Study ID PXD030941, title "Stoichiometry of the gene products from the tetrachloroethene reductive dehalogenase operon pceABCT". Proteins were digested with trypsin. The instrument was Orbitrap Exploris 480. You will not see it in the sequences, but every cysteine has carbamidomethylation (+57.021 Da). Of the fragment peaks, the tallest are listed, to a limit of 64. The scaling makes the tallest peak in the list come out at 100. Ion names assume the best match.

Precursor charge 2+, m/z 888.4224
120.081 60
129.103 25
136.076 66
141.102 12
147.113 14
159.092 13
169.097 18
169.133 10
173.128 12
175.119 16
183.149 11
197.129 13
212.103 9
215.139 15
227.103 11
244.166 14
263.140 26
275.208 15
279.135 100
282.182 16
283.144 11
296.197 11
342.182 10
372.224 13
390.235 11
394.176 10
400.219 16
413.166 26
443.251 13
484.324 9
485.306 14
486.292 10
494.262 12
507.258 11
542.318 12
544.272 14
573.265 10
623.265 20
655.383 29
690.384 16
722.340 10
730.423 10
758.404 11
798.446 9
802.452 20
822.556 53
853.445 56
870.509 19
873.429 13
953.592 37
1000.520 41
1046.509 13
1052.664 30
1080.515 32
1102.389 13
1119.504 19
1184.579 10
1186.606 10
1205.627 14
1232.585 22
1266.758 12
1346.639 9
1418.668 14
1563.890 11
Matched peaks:
y1-18 129.103
y1 147.113
imm. W 159.092
y2 244.166
y3 372.224
y5 544.272
y7 758.404
y8 873.429
y10 1119.504
y12 1418.668
Likeliest peptide: M(+15.99)PLWIDMDLTGDQPK - 0.85
Molecular formula: C78H122N18O25S2
Calculated monoisotopic mass: 1774.8270 Da
Error: +1.8 ppm
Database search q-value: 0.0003
Precursor neutral mass: 1774.830 Da